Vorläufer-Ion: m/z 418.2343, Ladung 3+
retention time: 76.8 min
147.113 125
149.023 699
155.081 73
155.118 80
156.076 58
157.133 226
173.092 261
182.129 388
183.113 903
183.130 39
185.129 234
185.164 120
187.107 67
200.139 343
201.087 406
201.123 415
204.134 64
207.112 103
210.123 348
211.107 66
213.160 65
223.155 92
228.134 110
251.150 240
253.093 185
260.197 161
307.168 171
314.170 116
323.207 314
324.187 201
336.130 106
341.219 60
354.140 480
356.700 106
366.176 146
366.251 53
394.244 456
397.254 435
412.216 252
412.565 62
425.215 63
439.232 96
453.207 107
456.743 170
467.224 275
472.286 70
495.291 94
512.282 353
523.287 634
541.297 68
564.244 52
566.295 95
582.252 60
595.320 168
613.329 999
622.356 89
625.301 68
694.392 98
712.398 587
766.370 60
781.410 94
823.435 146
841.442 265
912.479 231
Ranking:
1) QVLAEVTDHLK - 99%
Modifications: none
Formula: C55H93N15O18
Protein's organism: Bdellovibrio bacteriovorus
Peaks accounted for: 147.113 = y1 | 260.197 = y2 | 397.254 = y3 | 512.282 = y4 | 613.329 = y5 | 307.168 = y5^2 | 712.398 = y6 | 356.700 = y6^2 | 841.442 = y7 | 912.479 = y8 | 456.743 = y8^2 | 228.134 = b2 | 341.219 = b3 | 541.297 = b5 | 595.320 = y5-H2O | 694.392 = y6-H2O | 823.435 = y7-H2O | 412.216 = y7-H2O^2 | 210.123 = b2-H2O | 211.107 = b2-NH3 | 323.207 = b3-H2O | 394.244 = b4-H2O | 523.287 = b5-H2O | 622.356 = b6-H2O | 200.139 = a2 | 157.133 = internal LA-CO | 173.092 = internal AE-CO | 183.113 = internal VT-H2O | 185.129 = internal LA | 185.164 = internal VL-CO | 201.087 = internal AE | 201.123 = internal VT | 213.160 = internal VL | 223.155 = internal HL-CO | 251.150 = internal HL | 253.093 = internal DH | 314.170 = internal LAE | 336.130 = internal TDH-H2O | 354.140 = internal TDH | 366.176 = internal DHL | 453.207 = internal VTDH | 467.224 = internal TDHL

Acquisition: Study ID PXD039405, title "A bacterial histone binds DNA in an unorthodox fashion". Conditions of this sample: organism: Bdellovibrio bacteriovorus; material: cells; extract: whole cell extract; method: Q Exactive, HCD, 120 min gradient. For digestion, trypsin was used. Fragmentation method: HCD.